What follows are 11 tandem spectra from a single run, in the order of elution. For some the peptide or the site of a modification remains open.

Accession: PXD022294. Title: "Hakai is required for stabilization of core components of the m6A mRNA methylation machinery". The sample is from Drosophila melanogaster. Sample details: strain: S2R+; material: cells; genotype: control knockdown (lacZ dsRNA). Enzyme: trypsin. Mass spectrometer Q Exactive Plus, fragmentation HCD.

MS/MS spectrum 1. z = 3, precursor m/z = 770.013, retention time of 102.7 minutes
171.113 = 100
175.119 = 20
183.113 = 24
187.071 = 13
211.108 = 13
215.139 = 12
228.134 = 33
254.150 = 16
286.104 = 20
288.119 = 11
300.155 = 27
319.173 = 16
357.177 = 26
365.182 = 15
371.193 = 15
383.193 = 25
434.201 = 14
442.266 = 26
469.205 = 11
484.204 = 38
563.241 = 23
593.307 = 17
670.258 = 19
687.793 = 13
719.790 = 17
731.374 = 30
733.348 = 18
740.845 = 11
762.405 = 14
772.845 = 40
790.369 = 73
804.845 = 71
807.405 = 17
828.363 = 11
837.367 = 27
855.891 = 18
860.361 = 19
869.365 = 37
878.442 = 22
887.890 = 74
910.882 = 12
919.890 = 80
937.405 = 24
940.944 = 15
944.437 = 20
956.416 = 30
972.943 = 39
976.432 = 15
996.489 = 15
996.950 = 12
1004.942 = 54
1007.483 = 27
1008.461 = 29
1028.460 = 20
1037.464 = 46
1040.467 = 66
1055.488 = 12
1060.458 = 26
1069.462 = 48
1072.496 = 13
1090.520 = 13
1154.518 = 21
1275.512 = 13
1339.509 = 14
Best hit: AVEGLTEGLVNM(+15.99)HENM(+31.99)EQMK [15%] or AVEGLTEGLVNMHENM(+31.99)EQM(+15.99)K [10%] or AVEGLTEGLVNM(+31.99)HENMEQM(+15.99)K [10%] or something unlisted [65%]
Fragment matches for the first candidate: 1339.509 [y10], 670.258 [y10^2+], 719.790 [y11^2+], 804.845 [y13^2+], 869.365 [y14^2+], 919.890 [y15^2+], 976.432 [y16^2+], 1004.942 [y17^2+], 1069.462 [y18^2+], 171.113 [b2], 300.155 [b3], 357.177 [b4], 1275.512 [y10-64], 687.793 [y11-64^2+], 772.845 [y13-64^2+], 837.367 [y14-64^2+], 860.361 [y14-18^2+], 887.890 [y15-64^2+], 910.882 [y15-18^2+], 944.437 [y16-64^2+], 972.943 [y17-64^2+], 1037.464 [y18-64^2+], 1060.458 [y18-18^2+], 1154.518 [prec^2+], 288.119 [internal TEG]

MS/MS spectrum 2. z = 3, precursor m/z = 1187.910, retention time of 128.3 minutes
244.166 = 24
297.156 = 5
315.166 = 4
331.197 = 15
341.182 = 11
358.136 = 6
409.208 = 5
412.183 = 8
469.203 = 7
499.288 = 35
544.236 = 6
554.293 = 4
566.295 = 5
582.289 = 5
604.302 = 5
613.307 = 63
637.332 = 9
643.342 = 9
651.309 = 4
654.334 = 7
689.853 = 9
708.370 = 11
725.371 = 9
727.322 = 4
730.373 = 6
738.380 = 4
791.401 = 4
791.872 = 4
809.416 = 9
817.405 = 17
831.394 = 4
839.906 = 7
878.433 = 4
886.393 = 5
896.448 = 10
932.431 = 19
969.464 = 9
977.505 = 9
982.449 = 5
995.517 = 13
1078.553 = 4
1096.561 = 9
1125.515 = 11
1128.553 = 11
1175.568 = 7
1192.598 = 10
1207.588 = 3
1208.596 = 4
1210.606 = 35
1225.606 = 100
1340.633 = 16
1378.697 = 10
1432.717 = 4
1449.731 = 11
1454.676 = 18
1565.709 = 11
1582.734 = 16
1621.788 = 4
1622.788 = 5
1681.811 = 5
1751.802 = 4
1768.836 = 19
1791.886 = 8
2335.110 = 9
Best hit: APATPQAATSVTNPAAGDGISVQNDPPVDSSGSPASPK selected as M+2 [99%]
Chemical formula: C149H239N43O58
Calculated monoisotopic mass: 3558.7074 Da
Fragment matches: 244.166 [y2], 331.197 [y3], 499.288 [y5], 643.342 [y7], 730.373 [y8], 817.405 [y9], 409.208 [y9^2+], 932.431 [y10], 1128.553 [y12], 1225.606 [y13], 613.307 [y13^2+], 1340.633 [y14], 1454.676 [y15], 1582.734 [y16], 791.872 [y16^2+], 1681.811 [y17], 1768.836 [y18], 1175.568 [y25^2+], 341.182 [b4], 566.295 [b6], 637.332 [b7], 708.370 [b8], 809.416 [b9], 896.448 [b10], 995.517 [b11], 1096.561 [b12], 1210.606 [b13], 1378.697 [b15], 1449.731 [b16], 1621.788 [b18], 1791.886 [b20], 2335.110 [b25], 1207.588 [y13-18], 604.302 [y13-18^2+], 1565.709 [y16-17], 1751.802 [y18-17], 791.401 [b9-18], 878.433 [b10-18], 977.505 [b11-18], 1078.553 [b12-18], 1192.598 [b13-18], 1432.717 [b16-17], 297.156 [internal PQA], 315.166 [internal VTN], 358.136 [internal QND], 412.183 [internal PAAGD], 469.203 [internal PAAGDG], 1208.596 [y13-18 isotope], 1622.788 [b18 isotope]

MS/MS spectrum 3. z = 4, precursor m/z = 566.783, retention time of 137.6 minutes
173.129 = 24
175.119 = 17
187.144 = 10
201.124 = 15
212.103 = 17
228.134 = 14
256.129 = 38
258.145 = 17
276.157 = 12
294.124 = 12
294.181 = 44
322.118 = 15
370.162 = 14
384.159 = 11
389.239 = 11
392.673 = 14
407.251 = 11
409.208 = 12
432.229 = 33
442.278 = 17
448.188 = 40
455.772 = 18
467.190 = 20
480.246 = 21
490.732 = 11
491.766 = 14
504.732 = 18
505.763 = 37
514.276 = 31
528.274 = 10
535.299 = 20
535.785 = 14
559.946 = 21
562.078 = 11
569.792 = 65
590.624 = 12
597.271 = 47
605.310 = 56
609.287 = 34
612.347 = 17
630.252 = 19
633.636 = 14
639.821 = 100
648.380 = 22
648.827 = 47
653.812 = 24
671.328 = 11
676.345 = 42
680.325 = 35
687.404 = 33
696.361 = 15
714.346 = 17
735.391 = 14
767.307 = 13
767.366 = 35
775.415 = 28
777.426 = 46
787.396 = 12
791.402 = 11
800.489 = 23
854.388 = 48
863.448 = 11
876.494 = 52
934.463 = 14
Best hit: ALRDAHAQFQASLSSAEADFK selected as M+1 [99%]
Chemical formula: C98H151N29O33
Calculated monoisotopic mass: 2262.1029 Da
Fragment matches: 294.181 [y2], 409.208 [y3], 480.246 [y4], 609.287 [y5], 680.325 [y6], 854.388 [y8], 735.391 [b7], 863.448 [b8], 432.229 [b8^2+], 505.763 [b9^2+], 569.792 [b10^2+], 605.310 [b11^2+], 648.827 [b12^2+], 639.821 [b12-18^2+], 696.361 [b13-18^2+]

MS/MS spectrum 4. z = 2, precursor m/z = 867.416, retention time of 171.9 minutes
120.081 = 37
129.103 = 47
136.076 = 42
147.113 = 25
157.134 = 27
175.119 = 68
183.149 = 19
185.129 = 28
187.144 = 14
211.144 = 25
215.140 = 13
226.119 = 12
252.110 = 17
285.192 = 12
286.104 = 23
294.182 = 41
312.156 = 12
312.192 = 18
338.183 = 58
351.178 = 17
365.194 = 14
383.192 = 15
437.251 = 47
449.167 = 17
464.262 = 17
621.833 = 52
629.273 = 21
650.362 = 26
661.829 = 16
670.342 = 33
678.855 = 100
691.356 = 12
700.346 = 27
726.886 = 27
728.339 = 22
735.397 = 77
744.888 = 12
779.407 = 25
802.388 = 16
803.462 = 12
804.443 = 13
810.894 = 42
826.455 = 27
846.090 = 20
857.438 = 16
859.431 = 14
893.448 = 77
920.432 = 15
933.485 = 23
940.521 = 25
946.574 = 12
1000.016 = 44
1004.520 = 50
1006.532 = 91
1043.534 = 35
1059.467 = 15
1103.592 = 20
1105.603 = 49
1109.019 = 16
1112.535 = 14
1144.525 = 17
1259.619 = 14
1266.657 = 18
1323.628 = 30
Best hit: DTSYYVAELQM(+15.99)LQR selected as M+1 [99%]
Chemical formula: C75H117N19O26S
Calculated monoisotopic mass: 1731.8138 Da
Fragment matches: 175.119 [y1], 691.356 [y5], 804.443 [y6], 933.485 [y7], 1004.520 [y8], 1103.592 [y9], 1266.657 [y10], 940.521 [y8-64], 286.104 [b3-18], 449.167 [b4-18], 136.076 [immonium Y]

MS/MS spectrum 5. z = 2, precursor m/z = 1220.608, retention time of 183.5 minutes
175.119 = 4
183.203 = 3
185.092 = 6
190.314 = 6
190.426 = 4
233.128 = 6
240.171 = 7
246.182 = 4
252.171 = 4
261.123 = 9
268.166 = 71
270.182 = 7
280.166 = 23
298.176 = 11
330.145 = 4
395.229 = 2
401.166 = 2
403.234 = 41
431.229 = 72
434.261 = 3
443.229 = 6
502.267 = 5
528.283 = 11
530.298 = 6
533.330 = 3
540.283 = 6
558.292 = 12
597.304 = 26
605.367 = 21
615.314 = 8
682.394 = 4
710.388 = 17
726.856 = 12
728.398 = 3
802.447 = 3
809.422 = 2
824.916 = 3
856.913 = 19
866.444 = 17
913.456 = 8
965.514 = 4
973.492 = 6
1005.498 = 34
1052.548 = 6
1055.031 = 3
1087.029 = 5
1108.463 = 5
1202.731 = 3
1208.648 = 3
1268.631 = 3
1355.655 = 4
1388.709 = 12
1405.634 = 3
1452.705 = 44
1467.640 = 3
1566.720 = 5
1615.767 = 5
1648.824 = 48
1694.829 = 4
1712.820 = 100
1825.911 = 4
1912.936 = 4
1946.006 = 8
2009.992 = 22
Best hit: (+26.02)-AGLYPSLPYPSSESVGGM(+15.99)PYVVK [85%] or something unlisted [15%]
Calculated monoisotopic mass: 2439.2032 Da
Fragment matches: 246.182 [y2], 605.367 [y5], 809.422 [y7], 866.444 [y8], 965.514 [y9], 1052.548 [y10], 1268.631 [y12], 1355.655 [y13], 1452.705 [y14], 726.856 [y14^2+], 1615.767 [y15], 1712.820 [y16], 856.913 [y16^2+], 1825.911 [y17], 913.456 [y17^2+], 1912.936 [y18], 2009.992 [y19], 1005.498 [y19^2+], 1087.029 [y20^2+], 268.166 [b3], 431.229 [b4], 528.283 [b5], 615.314 [b6], 728.398 [b7], 802.447 [y8-64], 1388.709 [y14-64], 1648.824 [y16-64], 824.916 [y16-64^2+], 1055.031 [y20-64^2+], 597.304 [b6-18], 710.388 [b7-18], 240.171 [a3], 403.234 [a4], 185.092 [internal PS], 233.128 [internal YP-28], 261.123 [internal YP], 280.166 [internal PSL-18], 298.176 [internal PSL], 395.229 [internal PSLP], 401.166 [internal PSSE], 558.292 [internal PSLPY]

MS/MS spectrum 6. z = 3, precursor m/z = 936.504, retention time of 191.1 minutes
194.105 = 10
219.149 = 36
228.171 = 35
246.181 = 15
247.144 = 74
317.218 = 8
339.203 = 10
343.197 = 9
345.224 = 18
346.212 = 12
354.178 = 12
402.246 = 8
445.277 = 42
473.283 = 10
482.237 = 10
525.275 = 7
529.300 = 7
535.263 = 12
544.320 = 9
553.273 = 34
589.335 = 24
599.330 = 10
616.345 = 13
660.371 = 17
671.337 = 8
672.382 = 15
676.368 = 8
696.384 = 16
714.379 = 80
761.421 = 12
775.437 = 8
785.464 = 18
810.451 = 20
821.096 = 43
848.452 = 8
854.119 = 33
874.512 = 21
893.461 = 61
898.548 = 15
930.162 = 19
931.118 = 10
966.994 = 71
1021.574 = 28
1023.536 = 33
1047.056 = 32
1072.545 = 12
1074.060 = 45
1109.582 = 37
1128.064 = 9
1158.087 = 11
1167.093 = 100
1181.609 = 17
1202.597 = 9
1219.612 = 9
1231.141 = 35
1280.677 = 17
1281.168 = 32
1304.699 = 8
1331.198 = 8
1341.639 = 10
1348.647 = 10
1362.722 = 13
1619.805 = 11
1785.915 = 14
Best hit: FVVKDATLFPLQVSFERDPGDGAAVK selected as M+1 [90%]
Chemical formula: C129H200N32O38
Calculated monoisotopic mass: 2805.4701 Da
Fragment matches: 246.181 [y2], 317.218 [y3], 445.277 [y5], 714.379 [y8], 1348.647 [y13], 1785.915 [y17], 893.461 [y17^2+], 966.994 [y18^2+], 1023.536 [y19^2+], 1074.060 [y20^2+], 1109.582 [y21^2+], 1167.093 [y22^2+], 1231.141 [y23^2+], 821.096 [y23^3+], 1280.677 [y24^2+], 854.119 [y24^3+], 247.144 [b2], 346.212 [b3], 589.335 [b5], 660.371 [b6], 761.421 [b7], 874.512 [b8], 1021.574 [b9], 1047.056 [b18^2+], 1181.609 [b21^2+], 1281.168 [b24^2+], 228.171 [y2-18], 1158.087 [y22-18^2+], 219.149 [a2], 930.162 [prec-18^3+], 339.203 [internal PLQ], 343.197 [internal VKD]

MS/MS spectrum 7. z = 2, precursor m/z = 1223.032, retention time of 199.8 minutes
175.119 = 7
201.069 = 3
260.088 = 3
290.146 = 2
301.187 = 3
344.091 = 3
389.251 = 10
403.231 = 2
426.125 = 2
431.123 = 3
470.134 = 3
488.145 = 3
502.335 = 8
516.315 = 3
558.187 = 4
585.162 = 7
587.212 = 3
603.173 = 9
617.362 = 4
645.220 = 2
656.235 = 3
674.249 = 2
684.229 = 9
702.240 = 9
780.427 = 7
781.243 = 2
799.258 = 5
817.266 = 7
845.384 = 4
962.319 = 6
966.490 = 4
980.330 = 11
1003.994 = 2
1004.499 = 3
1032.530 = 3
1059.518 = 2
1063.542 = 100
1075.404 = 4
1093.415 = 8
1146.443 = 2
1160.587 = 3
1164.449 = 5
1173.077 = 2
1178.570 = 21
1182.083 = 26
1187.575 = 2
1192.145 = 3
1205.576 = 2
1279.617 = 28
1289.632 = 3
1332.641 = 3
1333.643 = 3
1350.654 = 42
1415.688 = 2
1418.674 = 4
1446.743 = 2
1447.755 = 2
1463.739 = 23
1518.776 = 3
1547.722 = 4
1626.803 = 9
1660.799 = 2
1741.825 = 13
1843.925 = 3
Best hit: DGSC(+125.05)DVDYLATDPGEYDITIR selected as M+2 [99%]
Chemical formula: C104H155N25O41S
Calculated monoisotopic mass: 2442.0533 Da
Fragment matches: 175.119 [y1], 389.251 [y3], 502.335 [y4], 617.362 [y5], 780.427 [y6], 966.490 [y8], 1063.542 [y9], 1178.570 [y10], 1279.617 [y11], 1350.654 [y12], 1463.739 [y13], 1626.803 [y14], 1741.825 [y15], 260.088 [b3], 488.145 [b4], 603.173 [b5], 702.240 [b6], 817.266 [b7], 980.330 [b8], 1093.415 [b9], 1164.449 [b10], 1332.641 [y12-18], 470.134 [b4-18], 585.162 [b5-18], 684.229 [b6-18], 799.258 [b7-18], 962.319 [b8-18], 1075.404 [b9-18], 1146.443 [b10-18], 674.249 [a6], 344.091 [internal C(+125.05)D], 431.123 [internal SC(+125.05)D], 558.187 [internal C(+125.05)DVD], 1333.643 [y12-18 isotope]

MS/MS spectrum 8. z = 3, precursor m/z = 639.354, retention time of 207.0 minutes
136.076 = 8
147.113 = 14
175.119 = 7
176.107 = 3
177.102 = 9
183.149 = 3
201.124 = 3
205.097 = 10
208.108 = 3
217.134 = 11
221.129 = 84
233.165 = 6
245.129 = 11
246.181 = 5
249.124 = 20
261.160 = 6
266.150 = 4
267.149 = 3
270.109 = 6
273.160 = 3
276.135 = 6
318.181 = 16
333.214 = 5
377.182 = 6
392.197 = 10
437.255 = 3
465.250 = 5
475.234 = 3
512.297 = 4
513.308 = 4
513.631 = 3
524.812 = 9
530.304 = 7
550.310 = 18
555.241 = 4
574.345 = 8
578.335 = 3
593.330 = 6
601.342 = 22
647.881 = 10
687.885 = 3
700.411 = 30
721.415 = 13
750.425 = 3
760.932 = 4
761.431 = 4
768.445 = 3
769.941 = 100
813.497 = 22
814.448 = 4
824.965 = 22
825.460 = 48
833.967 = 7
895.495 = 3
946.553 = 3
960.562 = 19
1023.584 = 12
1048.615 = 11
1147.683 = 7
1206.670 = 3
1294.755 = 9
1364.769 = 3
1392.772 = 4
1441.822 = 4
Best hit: TFQPFFVSVRLPYSVK selected as M+1 [99%]
Chemical formula: C94H139N21O22
Calculated monoisotopic mass: 1914.0404 Da
Fragment matches: 147.113 [y1], 246.181 [y2], 333.214 [y3], 593.330 [y5], 1048.615 [y9], 524.812 [y9^2+], 1147.683 [y10], 574.345 [y10^2+], 1294.755 [y11], 647.881 [y11^2+], 1441.822 [y12], 721.415 [y12^2+], 769.941 [y13^2+], 513.631 [y13^3+], 833.967 [y14^2+], 249.124 [b2], 377.182 [b3], 760.932 [y13-18^2+], 761.431 [y13-17^2+], 824.965 [y14-18^2+], 825.460 [y14-17^2+], 221.129 [a2], 217.134 [internal PF-28], 245.129 [internal PF], 276.135 [internal FQ], 392.197 [internal PFF], 136.076 [immonium Y]

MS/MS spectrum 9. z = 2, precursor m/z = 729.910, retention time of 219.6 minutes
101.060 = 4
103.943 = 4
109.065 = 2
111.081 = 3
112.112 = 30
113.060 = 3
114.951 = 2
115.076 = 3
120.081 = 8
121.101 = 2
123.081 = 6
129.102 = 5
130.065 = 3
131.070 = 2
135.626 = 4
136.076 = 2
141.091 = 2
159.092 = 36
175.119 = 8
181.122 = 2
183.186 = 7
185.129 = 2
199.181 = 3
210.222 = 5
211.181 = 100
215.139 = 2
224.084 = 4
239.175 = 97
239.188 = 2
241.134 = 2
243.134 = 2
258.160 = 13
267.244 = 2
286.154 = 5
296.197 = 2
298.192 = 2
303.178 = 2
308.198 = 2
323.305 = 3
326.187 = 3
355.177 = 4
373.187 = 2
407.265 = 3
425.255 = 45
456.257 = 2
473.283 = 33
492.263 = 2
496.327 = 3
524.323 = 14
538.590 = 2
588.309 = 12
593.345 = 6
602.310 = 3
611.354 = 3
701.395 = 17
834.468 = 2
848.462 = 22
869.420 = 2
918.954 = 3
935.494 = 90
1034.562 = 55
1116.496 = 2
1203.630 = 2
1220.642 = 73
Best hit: (+26.02)-VLWVSFLDGLQR [85%] or something unlisted [15%]
Calculated monoisotopic mass: 1457.8031 Da
Fragment matches: 175.119 [y1], 303.178 [y2], 473.283 [y4], 588.309 [y5], 701.395 [y6], 848.462 [y7], 935.494 [y8], 1034.562 [y9], 1220.642 [y10], 239.175 [b2], 425.255 [b3], 524.323 [b4], 611.354 [b5], 286.154 [y2-17], 456.257 [y4-17], 602.310 [y10-17^2+], 593.345 [b5-18], 211.181 [a2], 496.327 [a4], 355.177 [internal WVS-18], 373.187 [internal WVS], 120.081 [immonium F], 159.092 [immonium W]

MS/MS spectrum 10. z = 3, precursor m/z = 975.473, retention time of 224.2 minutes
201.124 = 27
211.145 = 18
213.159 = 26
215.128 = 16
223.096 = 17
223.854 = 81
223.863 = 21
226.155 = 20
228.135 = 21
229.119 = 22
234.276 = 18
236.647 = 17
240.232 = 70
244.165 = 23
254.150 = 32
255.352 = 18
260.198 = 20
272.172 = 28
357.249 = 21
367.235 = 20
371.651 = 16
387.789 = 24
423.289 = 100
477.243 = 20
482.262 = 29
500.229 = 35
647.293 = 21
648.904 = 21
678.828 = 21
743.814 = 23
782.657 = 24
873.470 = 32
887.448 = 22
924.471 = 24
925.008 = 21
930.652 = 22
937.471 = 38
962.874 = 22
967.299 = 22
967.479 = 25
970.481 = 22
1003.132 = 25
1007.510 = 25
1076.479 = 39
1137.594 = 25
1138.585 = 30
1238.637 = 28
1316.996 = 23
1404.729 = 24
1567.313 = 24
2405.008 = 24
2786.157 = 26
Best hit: IPEGEILSEVATTASWYSDVQFC(+125.05)PR selected as M+1 [90%]
Chemical formula: C131H195N31O43S
Calculated monoisotopic mass: 2922.3746 Da
Fragment matches: 272.172 [y2], 500.229 [y3], 647.293 [y4], 1076.479 [y8], 211.145 [b2], 1138.585 [b11]

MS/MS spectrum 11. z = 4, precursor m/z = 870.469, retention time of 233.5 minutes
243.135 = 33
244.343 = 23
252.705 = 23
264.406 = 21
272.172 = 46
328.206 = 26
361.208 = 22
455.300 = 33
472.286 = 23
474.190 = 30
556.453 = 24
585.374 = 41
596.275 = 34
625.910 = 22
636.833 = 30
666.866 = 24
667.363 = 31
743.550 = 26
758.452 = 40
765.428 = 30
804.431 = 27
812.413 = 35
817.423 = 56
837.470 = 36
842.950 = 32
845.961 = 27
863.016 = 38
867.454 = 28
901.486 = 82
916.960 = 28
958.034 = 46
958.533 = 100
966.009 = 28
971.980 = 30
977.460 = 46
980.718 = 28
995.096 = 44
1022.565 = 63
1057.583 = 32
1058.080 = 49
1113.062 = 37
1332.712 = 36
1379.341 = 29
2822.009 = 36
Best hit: LKNVLSANTEFFAQ(+0.98)IENLIEDIDFKLPVTR [50%] or LKNVLSANTEFFAQIEN(+0.98)LIEDIDFKLPVTR [25%] or LKNVLSAN(+0.98)TEFFAQIENLIEDIDFKLPVTR [5%] or LKNVLSANTEFFAQIENLIEDIDFKLPVTR selected as M+1 [5%] or something unlisted [15%]
Fragment matches for the first candidate: 472.286 [y4], 585.374 [y5], 1332.712 [y11], 666.866 [y11^2+], 901.486 [y15^2+], 958.034 [y16^2+], 1022.565 [y17^2+], 1058.080 [y18^2+], 455.300 [b4], 328.206 [b6^2+], 958.533 [y8-17], 667.363 [y11^2+ isotope]